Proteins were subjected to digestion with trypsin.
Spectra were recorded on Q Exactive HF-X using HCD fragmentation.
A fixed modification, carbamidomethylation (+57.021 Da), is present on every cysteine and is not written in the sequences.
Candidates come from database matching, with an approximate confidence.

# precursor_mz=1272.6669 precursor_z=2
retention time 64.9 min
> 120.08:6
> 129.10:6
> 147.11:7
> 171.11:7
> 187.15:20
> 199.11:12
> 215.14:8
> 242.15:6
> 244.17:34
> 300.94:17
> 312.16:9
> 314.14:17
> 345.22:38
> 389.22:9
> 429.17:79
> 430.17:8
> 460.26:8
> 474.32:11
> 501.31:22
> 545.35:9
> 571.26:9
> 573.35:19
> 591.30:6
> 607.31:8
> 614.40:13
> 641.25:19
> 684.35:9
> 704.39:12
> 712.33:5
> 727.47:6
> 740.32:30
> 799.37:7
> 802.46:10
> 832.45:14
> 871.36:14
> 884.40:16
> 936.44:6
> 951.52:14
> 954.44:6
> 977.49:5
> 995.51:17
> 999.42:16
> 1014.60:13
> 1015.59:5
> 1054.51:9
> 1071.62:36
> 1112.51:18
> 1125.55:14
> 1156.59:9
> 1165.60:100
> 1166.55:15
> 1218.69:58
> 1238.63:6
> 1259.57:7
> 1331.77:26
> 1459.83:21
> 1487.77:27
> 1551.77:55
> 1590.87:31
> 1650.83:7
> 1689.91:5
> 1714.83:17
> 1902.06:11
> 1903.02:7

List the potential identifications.
TIPTDDPDVMQIFGGTEILGVTPK
Confidence in the match: high, 99%
Could also be: none

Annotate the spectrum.
immonium F 120.08, y(1)-H2O 129.10, y(1) 147.11, int. LG 171.11, a(2) 187.15, int. PT 199.11, b(2) 215.14, y(2) 244.17, int. PDV 312.16, int. PTD 314.14, y(3) 345.22, int. PTDD 429.17, y(5) 501.31, y(6) 614.40, int. PTDDPD 641.25, int. PDVMQI 684.35, y(7) 727.47, b(9)-H2O 936.44, y(18) 2+ 951.52, b(9) 954.44, y(10) 1014.60, y(11) 1071.62, y(22)-H2O 2+ 1156.59, y(22) 2+ 1165.60, y(12) 1218.69, y(13) 1331.77, y(14) 1459.83, y(15) 1590.87, y(18) 1902.06
Looks chimeric with: AGLFLAMQYPSEIAGITNAEFM[+15.9949]R (2+), giving b(3) 242.15, b(4) 389.22, b(6) 573.35, b(7) 704.39, b(8) 832.45, y(7) 884.40, b(9) 995.51, y(9) 1054.51, y(10) 1125.55, y(14) 1551.77, y(15) 1714.83